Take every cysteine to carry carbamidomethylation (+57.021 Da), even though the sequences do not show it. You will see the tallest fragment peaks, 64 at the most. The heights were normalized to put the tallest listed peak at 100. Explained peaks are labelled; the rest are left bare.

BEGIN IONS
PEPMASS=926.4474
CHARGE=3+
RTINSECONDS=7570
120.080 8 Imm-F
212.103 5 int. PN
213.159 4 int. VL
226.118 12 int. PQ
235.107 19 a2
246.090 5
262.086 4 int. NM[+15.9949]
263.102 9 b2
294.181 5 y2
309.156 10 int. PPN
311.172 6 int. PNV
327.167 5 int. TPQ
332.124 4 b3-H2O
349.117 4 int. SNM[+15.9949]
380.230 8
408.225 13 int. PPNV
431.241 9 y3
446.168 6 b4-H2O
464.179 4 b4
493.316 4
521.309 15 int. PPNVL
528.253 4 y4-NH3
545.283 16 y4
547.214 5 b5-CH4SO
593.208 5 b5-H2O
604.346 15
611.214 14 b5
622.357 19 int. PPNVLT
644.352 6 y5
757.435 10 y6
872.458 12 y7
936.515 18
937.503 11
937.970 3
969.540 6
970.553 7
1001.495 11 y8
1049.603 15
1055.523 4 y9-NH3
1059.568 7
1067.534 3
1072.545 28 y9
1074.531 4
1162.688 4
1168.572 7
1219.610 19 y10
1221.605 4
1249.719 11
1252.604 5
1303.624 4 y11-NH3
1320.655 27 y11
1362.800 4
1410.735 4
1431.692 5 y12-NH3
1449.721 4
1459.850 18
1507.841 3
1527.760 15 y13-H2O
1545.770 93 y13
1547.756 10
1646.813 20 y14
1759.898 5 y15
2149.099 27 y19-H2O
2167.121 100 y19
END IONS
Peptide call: DFSNM[+15.9949]PPNVLTPQTFAEDIVNHFK (very strong)
Elemental formula: C125H185N31O39S | Theoretical neutral mass: 2776.3167 Da | Precursor mass error: +1.3 ppm | Backbone bonds with an ion: 16 of 23 | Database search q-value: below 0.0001 | Neutral mass: 2776.320 Da | Residues whose order the peaks leave open: D1-F2, S3-N4, P6-V9, P12-Q13, F23-K24

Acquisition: Organism(s): Staphylococcus aureus. Digestion was done with trypsin. Instrument = Orbitrap Fusion Lumos.